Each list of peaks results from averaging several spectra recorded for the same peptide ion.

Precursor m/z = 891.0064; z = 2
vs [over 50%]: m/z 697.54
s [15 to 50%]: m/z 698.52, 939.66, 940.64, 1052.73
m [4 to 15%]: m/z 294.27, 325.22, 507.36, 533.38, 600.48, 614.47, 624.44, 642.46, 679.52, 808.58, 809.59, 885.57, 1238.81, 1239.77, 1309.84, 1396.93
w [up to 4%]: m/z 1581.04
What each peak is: y6 (600.48), y7 (697.54), y9 (939.66), y10 (1052.73), y12 (1238.81), y13 (1309.84), y14 (1396.93), y16 (1581.04), b7 (642.46), y7-H2O (679.52), y8-H2O (808.58), b7-H2O (624.44), a7 (614.47), y7 13C (698.52), y9 13C (940.64), y12 13C (1239.77)
Hits: {"TVPSSAVSLIEPPVASVK": "99%"}
Modifications: none
Formula: C80H137N19O26
Residues the ladder does not order: T1-V2, P3-S4, I10-E11, P13-K18

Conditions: The sample analysed here came from Zea mays. Fragment ions were generated by HCD. Fragment m/z values are accurate only to about 0.5.